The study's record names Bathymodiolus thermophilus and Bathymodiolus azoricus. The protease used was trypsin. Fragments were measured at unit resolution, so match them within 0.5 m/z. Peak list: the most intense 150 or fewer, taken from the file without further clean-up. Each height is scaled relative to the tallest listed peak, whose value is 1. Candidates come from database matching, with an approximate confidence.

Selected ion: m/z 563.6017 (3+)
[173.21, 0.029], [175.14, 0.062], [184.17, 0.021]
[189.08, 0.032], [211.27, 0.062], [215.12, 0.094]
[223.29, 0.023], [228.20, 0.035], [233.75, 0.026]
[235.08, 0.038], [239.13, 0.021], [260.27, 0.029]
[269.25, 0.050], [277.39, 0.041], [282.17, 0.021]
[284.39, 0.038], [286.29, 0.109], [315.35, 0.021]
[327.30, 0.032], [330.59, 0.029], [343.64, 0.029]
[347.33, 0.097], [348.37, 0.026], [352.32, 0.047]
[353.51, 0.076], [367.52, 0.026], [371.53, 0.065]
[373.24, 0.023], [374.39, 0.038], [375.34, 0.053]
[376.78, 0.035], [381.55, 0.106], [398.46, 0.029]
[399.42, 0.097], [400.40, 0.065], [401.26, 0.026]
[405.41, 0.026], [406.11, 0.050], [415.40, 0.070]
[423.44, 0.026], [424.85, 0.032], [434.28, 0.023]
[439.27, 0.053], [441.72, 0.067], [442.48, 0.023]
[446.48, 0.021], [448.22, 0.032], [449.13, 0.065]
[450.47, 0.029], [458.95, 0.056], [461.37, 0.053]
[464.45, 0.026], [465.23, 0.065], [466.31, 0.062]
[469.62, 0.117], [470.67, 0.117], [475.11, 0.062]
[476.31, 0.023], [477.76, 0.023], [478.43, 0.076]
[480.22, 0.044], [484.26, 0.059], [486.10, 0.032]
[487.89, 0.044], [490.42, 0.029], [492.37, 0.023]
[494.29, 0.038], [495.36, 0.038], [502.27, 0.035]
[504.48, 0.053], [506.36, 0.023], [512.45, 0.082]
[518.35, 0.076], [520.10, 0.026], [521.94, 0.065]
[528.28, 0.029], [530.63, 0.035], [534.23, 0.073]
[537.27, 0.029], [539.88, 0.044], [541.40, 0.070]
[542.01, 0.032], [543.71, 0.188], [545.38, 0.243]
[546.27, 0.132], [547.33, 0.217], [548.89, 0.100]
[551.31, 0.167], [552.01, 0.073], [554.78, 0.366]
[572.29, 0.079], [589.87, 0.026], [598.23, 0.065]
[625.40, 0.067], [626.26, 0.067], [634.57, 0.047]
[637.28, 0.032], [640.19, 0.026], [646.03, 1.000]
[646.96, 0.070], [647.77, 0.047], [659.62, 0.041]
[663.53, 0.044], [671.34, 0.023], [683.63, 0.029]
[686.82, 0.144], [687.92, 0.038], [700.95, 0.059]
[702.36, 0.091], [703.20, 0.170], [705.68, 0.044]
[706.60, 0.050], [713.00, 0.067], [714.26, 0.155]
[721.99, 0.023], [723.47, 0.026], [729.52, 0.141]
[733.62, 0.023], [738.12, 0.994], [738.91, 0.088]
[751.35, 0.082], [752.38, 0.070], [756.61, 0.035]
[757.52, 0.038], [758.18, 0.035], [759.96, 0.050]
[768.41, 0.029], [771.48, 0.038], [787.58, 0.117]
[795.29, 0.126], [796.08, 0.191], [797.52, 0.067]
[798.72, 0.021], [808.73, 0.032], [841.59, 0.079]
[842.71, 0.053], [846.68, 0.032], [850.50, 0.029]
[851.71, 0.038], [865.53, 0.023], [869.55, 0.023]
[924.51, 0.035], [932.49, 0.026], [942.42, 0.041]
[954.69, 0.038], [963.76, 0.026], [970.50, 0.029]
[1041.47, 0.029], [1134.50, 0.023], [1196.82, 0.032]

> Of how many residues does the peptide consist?
15 residues in total.

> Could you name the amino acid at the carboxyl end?
That is arginine (R).

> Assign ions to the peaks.
175.14 is y1, 215.12 is b2, 286.29 is b3, 347.33 is y3, 399.42 is b4, 494.29 is y4, 512.45 is b9^2, 551.31 is y5, 646.03 is y11^2, 702.36 is y12^2, 723.47 is y7, 738.12 is y13^2, 795.29 is y14^2

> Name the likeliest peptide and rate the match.
VDAIFKYEGDGFGDR [very strong]

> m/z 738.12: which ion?
At m/z 738.12 the ion is y13^2, which denotes the last 13 residues (AIFKYEGDGFGDR), charge 2+.

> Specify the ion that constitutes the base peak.
Ion: y11^2. m/z: 646.03. Corresponds to the last 11 residues (FKYEGDGFGDR), charge 2+.

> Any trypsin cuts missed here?
Uncut after K6; total 1.

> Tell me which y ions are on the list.
y1, y3, y4, y5, y7, y11, y12, y13 and y14.